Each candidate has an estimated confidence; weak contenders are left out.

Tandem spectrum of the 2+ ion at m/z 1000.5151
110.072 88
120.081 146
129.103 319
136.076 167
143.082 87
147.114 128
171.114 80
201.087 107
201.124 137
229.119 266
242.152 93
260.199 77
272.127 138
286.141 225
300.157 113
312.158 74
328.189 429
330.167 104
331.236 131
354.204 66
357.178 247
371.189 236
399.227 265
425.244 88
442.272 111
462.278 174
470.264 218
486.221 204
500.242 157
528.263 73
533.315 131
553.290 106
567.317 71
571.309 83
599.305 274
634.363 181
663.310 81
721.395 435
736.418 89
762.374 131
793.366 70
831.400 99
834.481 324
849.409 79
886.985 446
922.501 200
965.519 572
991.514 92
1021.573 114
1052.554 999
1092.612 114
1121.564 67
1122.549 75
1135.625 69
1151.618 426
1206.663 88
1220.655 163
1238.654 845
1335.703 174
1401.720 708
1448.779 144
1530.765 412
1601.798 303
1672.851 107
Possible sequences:
1. LDVAAEYSVSMLSTAMALK (near certain, 99%)
PTMs: none; Elemental formula: C87H146N20O29S2; Monoisotopic mass: 1999.0006 Da; Mass error: +7.5 ppm; Bonds covered: 17 of 18; Protein's organism: Methanococcus maripaludis
Matched peaks:
| m/z | ion |
|---|---|
| 147.11 | y1 |
| 260.20 | y2 |
| 331.24 | y3 |
| 462.28 | y4 |
| 533.32 | y5 |
| 634.36 | y6 |
| 721.40 | y7 |
| 834.48 | y8 |
| 965.52 | y9 |
| 1052.55 | y10 |
| 1151.62 | y11 |
| 1238.65 | y12 |
| 1401.72 | y13 |
| 1530.77 | y14 |
| 1601.80 | y15 |
| 1672.85 | y16 |
| 229.12 | b2 |
| 328.19 | b3 |
| 399.23 | b4 |
| 470.26 | b5 |
| 599.31 | b6 |
| 762.37 | b7 |
| 849.41 | b8 |
| 129.10 | y1-H2O |
| 1220.66 | y12-H2O |
| 831.40 | b8-H2O |
| 201.12 | a2 |
| 442.27 | a5 |
| 571.31 | a6 |
| 991.51 | parent-H2O++ |
| 143.08 | internal-AA |
| 171.11 | internal-VA |
| 201.09 | internal-AE |
| 242.15 | internal-VAA |
| 272.13 | internal-AAE |
| 286.14 | internal-DVA |
| 357.18 | internal-DVAA |
| 136.08 | imm. Y |
Likely interfering peptide: NNPGGLLDQAVSVSDVFLR (2+, m/z 1001.03): y8 922.50, y9 1021.57, y10 1092.61, y12 1335.70, y13 1448.78

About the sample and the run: The study covers Nitratidesulfovibrio vulgaris str. Hildenborough and Methanococcus maripaludis S2. Digestion: trypsin. Run on Orbitrap Exploris 480, fragmented with HCD.